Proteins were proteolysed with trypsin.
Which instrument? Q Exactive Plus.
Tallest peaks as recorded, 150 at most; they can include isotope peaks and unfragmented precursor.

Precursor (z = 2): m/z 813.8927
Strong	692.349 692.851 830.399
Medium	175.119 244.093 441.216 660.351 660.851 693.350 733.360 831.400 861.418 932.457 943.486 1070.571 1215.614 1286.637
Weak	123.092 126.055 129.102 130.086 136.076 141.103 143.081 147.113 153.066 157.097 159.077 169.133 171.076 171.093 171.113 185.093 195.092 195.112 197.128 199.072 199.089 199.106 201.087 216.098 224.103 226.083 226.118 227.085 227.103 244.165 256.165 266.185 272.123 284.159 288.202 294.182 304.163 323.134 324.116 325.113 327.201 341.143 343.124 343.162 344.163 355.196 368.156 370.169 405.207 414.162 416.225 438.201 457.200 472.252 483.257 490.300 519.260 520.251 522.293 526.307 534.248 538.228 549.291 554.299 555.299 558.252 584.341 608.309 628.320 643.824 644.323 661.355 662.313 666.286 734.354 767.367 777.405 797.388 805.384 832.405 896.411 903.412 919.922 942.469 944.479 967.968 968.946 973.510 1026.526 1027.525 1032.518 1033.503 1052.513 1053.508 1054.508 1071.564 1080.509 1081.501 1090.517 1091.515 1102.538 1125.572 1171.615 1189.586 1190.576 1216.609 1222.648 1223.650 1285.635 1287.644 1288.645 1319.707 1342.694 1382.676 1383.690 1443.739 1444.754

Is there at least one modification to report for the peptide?
Yes. To report: oxidation on M6.

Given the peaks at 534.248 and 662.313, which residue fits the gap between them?
The gap equals 128.065 and corresponds to glutamine (Q), which has a residue mass of 128.059.

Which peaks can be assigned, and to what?
int PV-CO 169.133; y1 175.119; int PP 195.112; int PV 197.128; a2 216.098; b2-H2O 226.083; b2 244.093; int PPV 294.182; y2 304.163; b3-H2O 323.134; b3-NH3 324.116; b3 341.143; int PVM[Oxidation] 344.163; y3 405.207; b4 438.201; int PPVM[Oxidation] 441.216; y8 2+ 472.252; b5-H2O 519.260; y4 534.248; int PPVM[Oxidation]L 554.299; int PPVM[Oxidation]L 13C 555.299; y11 2+ 643.824; y11 2+ 13C 644.323; y12-CH4SO 2+ 660.351; y12-CH4SO 2+ 13C 660.851; y12-CH4SO 2+ 13C2 661.355; y5 662.313; b6-H2O 666.286; y12 2+ 692.349; y12 2+ 13C 692.851; y12 2+ 13C2 693.350; b7 797.388; precursor-NH3 2+ 805.384; y7 830.399; y7 13C 831.400; y7 13C2 832.405; y8 943.486; y9-CH4SO 1026.526; y9-CH4SO 13C 1027.525; y9 1090.517; y9 13C 1091.515; y10 1189.586; y11-CH4SO 1222.648; y11-CH4SO 13C 1223.650; y11 1286.637; y11 13C 1287.644; y11 13C2 1288.645

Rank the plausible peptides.
#1 ENPPVM[Oxidation]LPAQETER, 99%
Likely interfering peptide: SPTGNTPPVIDSVSEK (2+), giving y1 147.113; b2 185.093; b4 343.162; b5 457.200; y5 549.291; b6 558.252; y10 1070.571; y11 1171.615; y14 1443.739